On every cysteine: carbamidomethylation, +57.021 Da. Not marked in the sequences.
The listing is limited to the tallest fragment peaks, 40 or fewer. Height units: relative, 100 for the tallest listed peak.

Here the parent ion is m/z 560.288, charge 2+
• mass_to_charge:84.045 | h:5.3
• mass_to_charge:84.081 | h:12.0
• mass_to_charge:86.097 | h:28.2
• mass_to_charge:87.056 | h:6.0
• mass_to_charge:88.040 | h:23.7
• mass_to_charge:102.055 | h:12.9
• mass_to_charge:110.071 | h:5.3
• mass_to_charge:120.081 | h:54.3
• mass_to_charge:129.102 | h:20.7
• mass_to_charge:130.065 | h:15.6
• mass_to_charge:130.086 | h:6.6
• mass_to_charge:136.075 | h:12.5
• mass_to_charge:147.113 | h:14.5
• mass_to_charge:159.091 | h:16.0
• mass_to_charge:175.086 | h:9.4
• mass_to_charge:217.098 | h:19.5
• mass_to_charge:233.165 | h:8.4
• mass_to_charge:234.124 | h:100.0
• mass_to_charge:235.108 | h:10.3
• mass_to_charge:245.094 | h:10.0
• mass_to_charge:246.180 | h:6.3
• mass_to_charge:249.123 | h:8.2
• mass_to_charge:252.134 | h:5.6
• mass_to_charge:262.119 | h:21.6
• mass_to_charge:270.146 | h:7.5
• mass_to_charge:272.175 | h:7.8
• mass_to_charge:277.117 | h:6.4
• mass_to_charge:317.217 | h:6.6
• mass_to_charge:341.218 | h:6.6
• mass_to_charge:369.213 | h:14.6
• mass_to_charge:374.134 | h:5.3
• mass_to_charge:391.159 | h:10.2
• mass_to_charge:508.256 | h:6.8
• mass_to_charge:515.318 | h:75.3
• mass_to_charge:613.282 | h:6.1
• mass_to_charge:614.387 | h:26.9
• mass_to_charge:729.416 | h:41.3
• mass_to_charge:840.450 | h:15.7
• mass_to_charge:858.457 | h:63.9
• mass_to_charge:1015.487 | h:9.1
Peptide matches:
- NFEDVPTAVK: 99%
Modified residues: none; Monoisotopic mass: 1118.5608 Da; Matched intensity: 78%; Bonds covered: 7 of 9; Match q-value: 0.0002; From protein: Uncharacterized protein (SMACR_01495, A0A8S8ZLF6); Residues: 383-392; Cleavage: one end was not made by the enzyme
Interpreted peaks: {"immonium E-H2O": 84.045, "immonium K-NH3": 84.081, "a(1)+": 87.056, "immonium D": 88.040, "immonium E": 102.055, "immonium F": 120.081, "y(1)-H2O+": 129.102, "y(1)-NH3+": 130.086, "y(1)+": 147.113, "a(2)+": 234.124, "b(2)-NH3+": 245.094, "y(2)+": 246.180, "int. FE-CO": 249.123, "int. PTA-H2O": 252.134, "b(2)+": 262.119, "int. PTA": 270.146, "int. FE": 277.117, "y(3)+": 317.217, "int. VPTA": 369.213, "b(3)-NH3+": 374.134, "b(3)+": 391.159, "y(5)+": 515.318, "y(6)+": 614.387, "y(7)+": 729.416, "y(8)-H2O+": 840.450, "y(8)+": 858.457}

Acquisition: Sample species: Sordaria macrospora. Experimental condition: strain: R19027 (wild type); genotype: wild type; genome: PRJNA391581; material: mycelium; time: 7 days; medium: BMM liquid medium; method: trypsin digestion, pH 8. Digestion of the proteins employed trypsin.